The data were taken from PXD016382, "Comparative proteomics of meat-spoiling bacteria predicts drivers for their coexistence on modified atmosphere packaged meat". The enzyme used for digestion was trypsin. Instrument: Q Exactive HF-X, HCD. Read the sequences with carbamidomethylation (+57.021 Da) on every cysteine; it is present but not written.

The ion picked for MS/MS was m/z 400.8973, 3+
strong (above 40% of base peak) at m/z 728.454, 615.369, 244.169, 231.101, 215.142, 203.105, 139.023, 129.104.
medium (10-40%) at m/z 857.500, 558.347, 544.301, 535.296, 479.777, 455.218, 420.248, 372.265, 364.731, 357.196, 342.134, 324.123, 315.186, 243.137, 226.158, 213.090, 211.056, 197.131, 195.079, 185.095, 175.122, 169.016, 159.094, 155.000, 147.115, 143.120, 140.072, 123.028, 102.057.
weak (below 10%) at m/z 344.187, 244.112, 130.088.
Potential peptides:
1. LETELGWKPK	0.99
Mods: none | Elemental formula: C56H89N13O16 | Precursor mass error: +12.5 ppm | Explained intensity: 81% | Measured neutral mass: 1199.670 Da
Assignments: {"immonium E": 102.057, "y1-H2O": 129.104, "y1-NH3": 130.088, "y1": 147.115, "immonium W": 159.094, "int. ET-CO": 203.105, "int. ET-H2O": 213.090, "a2": 215.142, "y2-H2O": 226.158, "int. ET": 231.101, "b2": 243.137, "int. GW": 244.112, "y2": 244.169, "int. WK": 315.186, "b3": 344.187, "int. LGW": 357.196, "y6++": 364.731, "y3": 372.265, "y7-H2O++": 420.248, "b4-H2O": 455.218, "y8++": 479.777, "y9-H2O++": 535.296, "y9++": 544.301, "y4": 558.347, "y5": 615.369, "y6": 728.454, "y7": 857.500}